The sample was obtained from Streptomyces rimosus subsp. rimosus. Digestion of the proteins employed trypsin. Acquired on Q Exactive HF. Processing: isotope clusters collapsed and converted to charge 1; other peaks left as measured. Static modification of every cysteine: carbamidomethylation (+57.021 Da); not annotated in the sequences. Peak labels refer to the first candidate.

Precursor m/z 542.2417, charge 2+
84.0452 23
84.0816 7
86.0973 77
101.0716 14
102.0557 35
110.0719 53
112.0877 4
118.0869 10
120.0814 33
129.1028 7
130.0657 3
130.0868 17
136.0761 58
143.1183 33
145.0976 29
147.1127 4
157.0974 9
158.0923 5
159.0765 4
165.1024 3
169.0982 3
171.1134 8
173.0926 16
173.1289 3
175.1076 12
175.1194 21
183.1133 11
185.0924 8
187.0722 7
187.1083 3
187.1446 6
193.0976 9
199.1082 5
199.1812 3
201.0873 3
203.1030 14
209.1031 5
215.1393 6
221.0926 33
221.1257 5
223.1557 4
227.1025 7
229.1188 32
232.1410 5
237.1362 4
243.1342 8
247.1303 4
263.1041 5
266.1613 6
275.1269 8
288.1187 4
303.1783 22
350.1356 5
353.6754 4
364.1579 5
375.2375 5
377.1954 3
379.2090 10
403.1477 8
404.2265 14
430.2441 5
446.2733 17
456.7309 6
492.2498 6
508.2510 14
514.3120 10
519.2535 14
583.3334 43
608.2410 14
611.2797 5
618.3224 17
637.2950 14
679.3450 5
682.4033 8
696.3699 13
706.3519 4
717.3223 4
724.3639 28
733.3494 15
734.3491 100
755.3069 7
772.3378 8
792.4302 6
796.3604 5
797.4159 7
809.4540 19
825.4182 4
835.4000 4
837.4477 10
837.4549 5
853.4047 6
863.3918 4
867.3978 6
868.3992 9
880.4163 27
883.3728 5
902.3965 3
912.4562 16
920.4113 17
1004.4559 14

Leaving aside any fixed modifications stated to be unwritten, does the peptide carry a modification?
No, nothing to report.

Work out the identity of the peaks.
- y1 +R, 175.12
- y2 +G, 232.14
- y3 +F, 379.21
- y4 +E, 508.25
- y5 +E, 637.30
- y6 +P, 734.35
- y7 +E, 863.39
- y8 +G, 920.41
- b2 +YG, 221.09
- b3 +E, 350.14
- y1-17, 158.09
- y6-17, 717.32
- y8-18, 902.40
- a2, 193.10
- E-18 immonium, 84.05
- E immonium, 102.06
- R-17 immonium, 112.09
- F immonium, 120.08
- Y immonium, 136.08

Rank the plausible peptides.
YGEPEEFGR, probability 0.99